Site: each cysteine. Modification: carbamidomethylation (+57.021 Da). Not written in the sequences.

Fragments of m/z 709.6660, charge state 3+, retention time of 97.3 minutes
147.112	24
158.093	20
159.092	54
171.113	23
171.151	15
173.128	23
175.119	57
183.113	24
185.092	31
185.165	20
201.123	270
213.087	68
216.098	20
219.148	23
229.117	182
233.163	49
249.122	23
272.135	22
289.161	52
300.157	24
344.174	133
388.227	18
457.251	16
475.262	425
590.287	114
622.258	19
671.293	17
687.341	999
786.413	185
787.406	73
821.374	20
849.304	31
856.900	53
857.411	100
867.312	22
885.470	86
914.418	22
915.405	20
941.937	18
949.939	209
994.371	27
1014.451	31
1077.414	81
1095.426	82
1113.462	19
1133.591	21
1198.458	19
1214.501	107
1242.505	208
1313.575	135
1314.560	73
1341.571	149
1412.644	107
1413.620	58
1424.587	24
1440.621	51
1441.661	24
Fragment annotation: 175.119 -> y1 | 289.161 -> y3 | 388.227 -> y4 | 475.262 -> y5 | 590.287 -> y6 | 687.341 -> y7 | 344.174 -> y7(2+) | 786.413 -> y8 | 885.470 -> y9 | 1133.591 -> y11 | 821.374 -> y15(2+) | 856.900 -> y16(2+) | 914.418 -> y17(2+) | 949.939 -> y18(2+) | 1014.451 -> y19(2+) | 229.117 -> b2 | 300.157 -> b3 | 994.371 -> b9 | 1095.426 -> b10 | 1242.505 -> b11 | 1341.571 -> b12 | 1440.621 -> b13 | 158.093 -> y1-NH3 | 272.135 -> y3-NH3 | 457.251 -> y5-H2O | 1077.414 -> b10-H2O | 201.123 -> a2 | 1214.501 -> a11 | 1313.575 -> a12 | 1412.644 -> a13 | 185.092 -> int(PD-CO) | 213.087 -> int(PD) | 249.122 -> int(TF) | 159.092 -> immonium W
Proposed peptides:
- VEADANGWETFVVPDSVGGR plus a sodium ion in place of a proton (+21.982 Da), site not determined [0.90]
Neutral mass: 2125.976 Da

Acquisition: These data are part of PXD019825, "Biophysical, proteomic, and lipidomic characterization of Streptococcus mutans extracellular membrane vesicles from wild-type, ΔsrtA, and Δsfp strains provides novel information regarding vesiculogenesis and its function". Taxonomy: Streptococcus mutans serotype C. Conditions of this sample: material: cytoplasmic membrane; medium: Terleckyj defined medium; genotype: srtA deletion. The digestion used trypsin. Mass spectrometer: Q Exactive HF.